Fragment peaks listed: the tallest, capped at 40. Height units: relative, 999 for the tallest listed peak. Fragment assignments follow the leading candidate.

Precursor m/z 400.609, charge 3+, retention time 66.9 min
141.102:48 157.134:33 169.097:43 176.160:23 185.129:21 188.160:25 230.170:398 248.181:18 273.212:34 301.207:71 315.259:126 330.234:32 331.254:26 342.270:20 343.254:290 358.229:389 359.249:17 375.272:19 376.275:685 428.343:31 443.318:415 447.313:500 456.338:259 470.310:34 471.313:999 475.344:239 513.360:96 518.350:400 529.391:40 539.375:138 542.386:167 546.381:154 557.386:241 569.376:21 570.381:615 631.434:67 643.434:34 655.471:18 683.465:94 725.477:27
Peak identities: {"y1+ +K(+229.16)": 376.28, "y2+ +V": 475.34, "y3+ +A": 546.38, "y4+ +P": 643.43, "b1+ +(+229.16)-I": 343.25, "b2+ +L": 456.34, "b3+ +T": 557.39, "b5+ +PA": 725.48, "y1-NH3+": 359.25, "b3-H2O+": 539.38, "a1+": 315.26, "a2+": 428.34, "a3+": 529.39, "cleaved tag": 230.17}
Top hit: (+229.16)-ILTPAVK(+229.16)
Certainty: high, 99%
Chemical formula: C51[13C]8H104N10[15N]2O13
Monoisotopic mass: 1198.8055 Da
Bonds covered: 6 of 6
Protein's organism: Drosophila melanogaster
Observed mass: 1198.805 Da

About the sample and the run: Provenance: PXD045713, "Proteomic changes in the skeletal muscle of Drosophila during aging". The sample was taken from Drosophila melanogaster. Experimental condition: run type: fraction series; strain: w1118; material: thorax (skeletal muscle), male; mixed conditions: age 1 week and 8 weeks; fraction: 14. The protease here was trypsin. Spectra were acquired by HCD fragmentation; the instrument was Orbitrap Fusion.